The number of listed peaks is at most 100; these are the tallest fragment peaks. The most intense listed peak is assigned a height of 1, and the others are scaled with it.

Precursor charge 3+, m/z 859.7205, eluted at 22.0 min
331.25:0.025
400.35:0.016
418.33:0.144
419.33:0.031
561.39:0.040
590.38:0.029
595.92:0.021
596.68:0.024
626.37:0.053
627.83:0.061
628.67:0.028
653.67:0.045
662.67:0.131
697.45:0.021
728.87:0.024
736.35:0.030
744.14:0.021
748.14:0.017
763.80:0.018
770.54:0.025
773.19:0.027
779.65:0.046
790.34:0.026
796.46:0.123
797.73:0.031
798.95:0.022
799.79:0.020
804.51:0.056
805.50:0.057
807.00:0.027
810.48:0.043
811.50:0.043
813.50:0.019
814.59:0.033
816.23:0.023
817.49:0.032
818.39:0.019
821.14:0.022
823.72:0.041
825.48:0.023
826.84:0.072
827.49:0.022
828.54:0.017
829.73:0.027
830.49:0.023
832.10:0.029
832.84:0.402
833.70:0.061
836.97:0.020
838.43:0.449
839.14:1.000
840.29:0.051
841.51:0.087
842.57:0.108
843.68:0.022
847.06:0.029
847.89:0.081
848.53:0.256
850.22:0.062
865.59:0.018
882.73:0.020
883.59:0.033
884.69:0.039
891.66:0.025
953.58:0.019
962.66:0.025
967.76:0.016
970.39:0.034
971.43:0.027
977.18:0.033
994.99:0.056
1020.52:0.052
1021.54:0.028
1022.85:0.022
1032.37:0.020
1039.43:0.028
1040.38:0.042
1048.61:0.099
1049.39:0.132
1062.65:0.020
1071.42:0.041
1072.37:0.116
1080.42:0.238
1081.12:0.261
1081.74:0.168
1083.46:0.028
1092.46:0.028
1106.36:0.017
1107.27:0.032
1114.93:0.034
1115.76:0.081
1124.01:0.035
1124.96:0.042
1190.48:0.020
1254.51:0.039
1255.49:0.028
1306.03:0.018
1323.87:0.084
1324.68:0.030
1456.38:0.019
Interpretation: AVGRLEAVSHTSDM[Oxidation]HC[Carbamidomethyl]GYGDSPSK 99%
Formula: C105H165N33O39S2 | Precursor mass error: +0.5 ppm | Matched intensity: 39% | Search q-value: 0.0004 | Taxon: Mus musculus
Matched peaks:
y3 331.25
y4 418.33
y4 13C 419.33
y6 590.38
b6 626.37
b13++ 662.67
b7 697.45
y13++ 728.87
b8 796.46
b15++ 804.51
y8 810.48
y15-H2O++ 839.14
y15++ 847.89
b9 883.59
y16++ 891.66
y9 970.39
y9 13C 971.43
b10 1020.52
b10 13C 1021.54
b20-NH3++ 1072.37
b20++ 1080.42
b21++ 1124.01
y11 1254.51
y11 13C 1255.49
b13 1323.87
b13 13C 1324.68

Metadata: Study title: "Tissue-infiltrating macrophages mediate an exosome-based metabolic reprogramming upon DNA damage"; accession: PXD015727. The material is from Mus musculus. Conditions of this sample: run type: fraction series; material: bone marrow-derived macrophage conditioned medium; medium: serum-free medium; time: 24 hours culture; extract: SDS-PAGE gel slices, in-gel trypsin digest. Digestion enzyme: trypsin. Instrument of acquisition: LTQ Orbitrap. Fragment masses are of low resolution, good to about 0.5 m/z.